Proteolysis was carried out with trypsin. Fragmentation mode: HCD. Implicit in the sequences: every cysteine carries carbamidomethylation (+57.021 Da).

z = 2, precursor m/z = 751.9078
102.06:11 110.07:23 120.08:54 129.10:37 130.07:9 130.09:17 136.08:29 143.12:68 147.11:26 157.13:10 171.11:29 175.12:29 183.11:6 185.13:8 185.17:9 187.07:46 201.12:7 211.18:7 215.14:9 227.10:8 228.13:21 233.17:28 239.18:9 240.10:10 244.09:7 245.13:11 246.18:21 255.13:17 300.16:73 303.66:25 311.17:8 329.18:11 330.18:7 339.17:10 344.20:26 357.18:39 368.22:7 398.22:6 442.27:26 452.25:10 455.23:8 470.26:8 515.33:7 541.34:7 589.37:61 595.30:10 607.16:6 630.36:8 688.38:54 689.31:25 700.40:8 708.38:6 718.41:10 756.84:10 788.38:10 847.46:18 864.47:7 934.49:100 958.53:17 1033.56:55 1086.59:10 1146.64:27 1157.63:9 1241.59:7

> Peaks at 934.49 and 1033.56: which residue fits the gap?
gap=99.07; residue=valine (V); residue mass=99.07

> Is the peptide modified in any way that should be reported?
No, nothing to report.

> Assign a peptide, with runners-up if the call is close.
GIGELVSEEPFVVK
Probability correct: 99%

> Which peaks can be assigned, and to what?
immonium E at 102.06, immonium F at 120.08, y1-H2O at 129.10, y1-NH3 at 130.09, a2 at 143.12, y1 at 147.11, b2 at 171.11, int(GE) at 187.07, int(EP) at 227.10, b3 at 228.13, int(PF) at 245.13, y2 at 246.18, int(IGE) at 300.16, a4 at 329.18, b4-H2O at 339.17, int(PFV) at 344.20, b4 at 357.18, a5 at 442.27, b5-H2O at 452.25, b5 at 470.26, y5 at 589.37, y6-H2O at 700.40, y6 at 718.41, y7 at 847.46, y8 at 934.49, y9 at 1033.56, y10 at 1146.64

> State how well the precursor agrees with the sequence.
The theoretical m/z is 751.9087, which gives an error of -1.2 ppm.